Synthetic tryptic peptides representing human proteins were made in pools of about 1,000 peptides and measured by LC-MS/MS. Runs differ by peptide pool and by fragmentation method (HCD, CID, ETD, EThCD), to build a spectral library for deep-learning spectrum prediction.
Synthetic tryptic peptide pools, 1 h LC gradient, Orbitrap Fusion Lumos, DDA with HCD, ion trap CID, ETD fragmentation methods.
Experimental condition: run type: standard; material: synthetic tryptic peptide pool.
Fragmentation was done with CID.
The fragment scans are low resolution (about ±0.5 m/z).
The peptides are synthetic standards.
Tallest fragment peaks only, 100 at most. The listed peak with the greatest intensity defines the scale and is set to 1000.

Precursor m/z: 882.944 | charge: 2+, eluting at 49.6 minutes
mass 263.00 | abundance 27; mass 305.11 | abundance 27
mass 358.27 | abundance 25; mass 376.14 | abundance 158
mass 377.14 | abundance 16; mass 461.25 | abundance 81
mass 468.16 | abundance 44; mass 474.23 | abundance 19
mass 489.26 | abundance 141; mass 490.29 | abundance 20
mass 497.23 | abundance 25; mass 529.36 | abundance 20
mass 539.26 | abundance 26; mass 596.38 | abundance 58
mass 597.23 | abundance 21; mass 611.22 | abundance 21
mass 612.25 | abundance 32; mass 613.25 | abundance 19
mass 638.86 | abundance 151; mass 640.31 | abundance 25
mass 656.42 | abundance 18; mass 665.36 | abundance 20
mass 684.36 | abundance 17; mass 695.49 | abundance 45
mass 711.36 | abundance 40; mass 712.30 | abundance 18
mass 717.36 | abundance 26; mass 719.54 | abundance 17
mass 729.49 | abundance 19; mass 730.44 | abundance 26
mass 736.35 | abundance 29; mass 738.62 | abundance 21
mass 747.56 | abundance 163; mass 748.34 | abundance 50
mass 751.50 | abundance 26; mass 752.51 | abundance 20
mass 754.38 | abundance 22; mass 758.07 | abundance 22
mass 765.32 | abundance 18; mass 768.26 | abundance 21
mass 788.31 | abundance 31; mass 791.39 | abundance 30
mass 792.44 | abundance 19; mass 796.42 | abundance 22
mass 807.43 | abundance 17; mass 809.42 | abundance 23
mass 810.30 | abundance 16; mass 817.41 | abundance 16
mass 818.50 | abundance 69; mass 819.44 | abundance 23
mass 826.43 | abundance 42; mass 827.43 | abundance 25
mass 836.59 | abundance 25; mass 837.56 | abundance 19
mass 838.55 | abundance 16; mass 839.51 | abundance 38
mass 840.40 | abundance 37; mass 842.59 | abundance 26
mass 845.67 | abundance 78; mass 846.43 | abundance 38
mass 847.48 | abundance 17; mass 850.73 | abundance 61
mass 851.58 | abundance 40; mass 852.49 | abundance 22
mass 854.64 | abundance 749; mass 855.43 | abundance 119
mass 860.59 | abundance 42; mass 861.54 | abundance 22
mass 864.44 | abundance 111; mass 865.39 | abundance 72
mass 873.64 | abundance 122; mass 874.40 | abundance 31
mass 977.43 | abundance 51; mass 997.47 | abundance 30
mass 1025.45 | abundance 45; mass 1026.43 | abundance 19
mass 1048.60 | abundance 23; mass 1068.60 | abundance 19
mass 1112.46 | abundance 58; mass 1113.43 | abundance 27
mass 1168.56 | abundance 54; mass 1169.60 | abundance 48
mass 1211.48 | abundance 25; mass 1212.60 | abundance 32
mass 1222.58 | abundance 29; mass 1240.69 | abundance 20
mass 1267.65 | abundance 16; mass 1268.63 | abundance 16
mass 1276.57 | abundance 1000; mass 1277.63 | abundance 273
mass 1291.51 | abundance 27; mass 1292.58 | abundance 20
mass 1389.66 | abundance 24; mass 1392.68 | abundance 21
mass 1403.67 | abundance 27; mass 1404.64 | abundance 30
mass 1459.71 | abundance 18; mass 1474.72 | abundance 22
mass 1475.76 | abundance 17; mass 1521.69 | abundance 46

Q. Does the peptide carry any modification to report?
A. Yes. Mods: oxidation on M10.

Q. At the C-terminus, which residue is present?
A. That is lysine (K).

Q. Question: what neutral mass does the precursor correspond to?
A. Result 1763.873 Da; calc: (m/z − 1.00728) × 2.

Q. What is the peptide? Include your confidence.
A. MMLIPMASVM(+15.99)AVTEPK
Certainty: confident

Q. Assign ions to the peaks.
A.
* 263.00 = b2
* 358.27 = b3-18
* 376.14 = b3
* 377.14 = b3 isotope
* 461.25 = a4
* 474.23 = y4
* 489.26 = b4
* 490.29 = b4 isotope
* 638.86 = y12(2+)
* 717.36 = b6
* 788.31 = b7
* 791.39 = y7
* 792.44 = y7 isotope
* 873.64 = precursor-18(2+)
* 977.43 = y9
* 1048.60 = y10
* 1276.57 = y12
* 1277.63 = y12 isotope
* 1291.51 = b12
* 1292.58 = b12 isotope
* 1389.66 = y13
* 1392.68 = b13
* 1521.69 = b14

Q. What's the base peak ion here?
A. The ion at m/z 1276.57 is y12, corresponding to the last 12 residues (PMASVMAVTEPK), charge 1+.